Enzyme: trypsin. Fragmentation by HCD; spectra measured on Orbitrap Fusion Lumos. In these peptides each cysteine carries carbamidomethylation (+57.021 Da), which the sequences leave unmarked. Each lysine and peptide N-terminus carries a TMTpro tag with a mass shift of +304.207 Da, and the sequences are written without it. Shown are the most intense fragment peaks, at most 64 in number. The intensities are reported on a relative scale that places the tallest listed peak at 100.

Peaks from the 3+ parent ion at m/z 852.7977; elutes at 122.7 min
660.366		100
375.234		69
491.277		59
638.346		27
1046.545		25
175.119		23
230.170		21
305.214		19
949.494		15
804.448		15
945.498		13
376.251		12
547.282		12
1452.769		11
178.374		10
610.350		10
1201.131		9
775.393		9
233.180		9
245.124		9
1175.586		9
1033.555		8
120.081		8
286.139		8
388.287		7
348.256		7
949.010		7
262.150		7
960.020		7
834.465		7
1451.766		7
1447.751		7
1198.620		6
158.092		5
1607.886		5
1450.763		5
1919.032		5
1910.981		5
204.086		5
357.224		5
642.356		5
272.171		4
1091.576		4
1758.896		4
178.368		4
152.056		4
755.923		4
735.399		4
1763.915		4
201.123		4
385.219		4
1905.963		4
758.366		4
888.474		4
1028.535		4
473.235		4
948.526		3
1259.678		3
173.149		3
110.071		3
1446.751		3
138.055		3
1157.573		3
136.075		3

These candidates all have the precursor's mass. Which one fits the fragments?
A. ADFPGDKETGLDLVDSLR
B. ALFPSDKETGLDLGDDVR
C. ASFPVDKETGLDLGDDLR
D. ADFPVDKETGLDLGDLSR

D, ADFPVDKETGLDLGDLSR.

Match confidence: 99%
Annotation:
Imm-F 120.081
y(1)-NH3+ 158.092
y(1)+ 175.119
int. LS 201.123
y(2)-NH3+ 245.124
y(2)+ 262.150
int. GLD 286.139
tag ion 305.214
a(1)+ 348.256
y(3)-H2O+ 357.224
y(3)+ 375.234
b(1)+ 376.251
y(4)-NH3+ 473.235
b(2)+ 491.277
y(5)+ 547.282
a(3)+ 610.350
b(3)+ 638.346
y(6)-H2O+ 642.356
y(6)+ 660.366
b(4)+ 735.399
b(8)++ 755.923
y(7)-NH3+ 758.366
y(7)+ 775.393
y(12)++ 804.448
b(5)+ 834.465
y(8)+ 888.474
y(9)+ 945.498
b(12)++ 949.010
b(6)+ 949.494
y(15)++ 960.020
y(10)-H2O+ 1028.535
y(16)++ 1033.555
y(10)+ 1046.545
b(15)++ 1091.576
y(11)-H2O+ 1157.573
y(11)+ 1175.586
y(12)+ 1607.886
y(15)+ 1919.032